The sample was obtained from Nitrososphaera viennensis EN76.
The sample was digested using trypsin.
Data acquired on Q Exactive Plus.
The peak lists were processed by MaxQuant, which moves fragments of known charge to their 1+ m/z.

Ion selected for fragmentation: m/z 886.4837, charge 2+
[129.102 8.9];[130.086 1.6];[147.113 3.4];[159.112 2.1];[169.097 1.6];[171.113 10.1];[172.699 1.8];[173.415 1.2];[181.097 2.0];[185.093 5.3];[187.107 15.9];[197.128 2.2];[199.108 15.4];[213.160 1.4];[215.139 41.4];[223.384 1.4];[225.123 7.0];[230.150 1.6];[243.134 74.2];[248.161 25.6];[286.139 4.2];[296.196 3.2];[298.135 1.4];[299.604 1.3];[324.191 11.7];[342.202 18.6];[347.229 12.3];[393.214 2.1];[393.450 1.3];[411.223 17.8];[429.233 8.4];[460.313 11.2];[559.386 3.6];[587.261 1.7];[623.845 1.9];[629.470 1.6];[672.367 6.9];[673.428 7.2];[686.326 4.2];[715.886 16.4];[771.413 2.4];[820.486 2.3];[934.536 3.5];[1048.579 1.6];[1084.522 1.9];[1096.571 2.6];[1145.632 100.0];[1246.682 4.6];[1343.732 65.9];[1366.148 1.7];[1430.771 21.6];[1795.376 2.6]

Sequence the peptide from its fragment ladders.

Precursor: m/z 886.4837; charge: 2+; neutral mass: 1770.953 Da.

y series, C-terminal residue first, counted from water plus a proton (19.018):
y1 147.113: +128.095 = K
y2 248.161: +101.048 = T
y3 347.229: +99.068 = V
y4 460.313: +113.084 = L/I
y5 559.386: +99.073 = V
y6 673.428: +114.042 = N
y7 820.486: +147.058 = F
y8 934.536: +114.050 = N
y9 1048.579: +114.043 = N
y10 1145.632: +97.053 = P
y11 1246.682: +101.050 = T
y12 1343.732: +97.050 = P
y13 1430.771: +87.039 = S
MH+ minus the last y ion: 341.19 = a gap that this step does not resolve

b series (read from the N-terminus; start 1.007, a proton):
b2 243.134: +242.127 = maybe E + L/I, or K + N; order not shown
b3 342.202: +99.068 = V
b4 429.233: +87.031 = S

From these steps alone: (242.127 Da)VSPTPNNFNVLVTK. L = Leu or Ile.

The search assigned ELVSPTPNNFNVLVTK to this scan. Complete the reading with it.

EL weighs 242.127, for the gap of 242.127.
Whole peptide: calculated 1770.952 Da, measured 1770.953.

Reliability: 99%
Explained peaks: 129.10 y1-H2O, 130.09 y1-NH3, 147.11 y1, 159.11 internal-VS-CO, 169.10 internal-VS-H2O, 171.11 internal-PT-CO, 181.10 internal-PT-H2O, 185.09 internal-SP, 187.11 internal-VS, 199.11 internal-PT, 213.16 internal-LV, 215.14 a2, 225.12 b2-H2O, 230.15 y2-H2O, 243.13 b2, 248.16 y2, 286.14 internal-SPT, 324.19 b3-H2O, 342.20 b3, 347.23 y3, 411.22 b4-H2O, 429.23 b4, 460.31 y4, 559.39 y5, 587.26 internal-PNNFN, 623.85 y11^2, 672.37 y12^2, 673.43 y6, 686.33 internal-PNNFNV, 715.89 y13^2, 820.49 y7, 934.54 y8, 1048.58 y9, 1145.63 y10, 1246.68 y11, 1343.73 y12, 1430.77 y13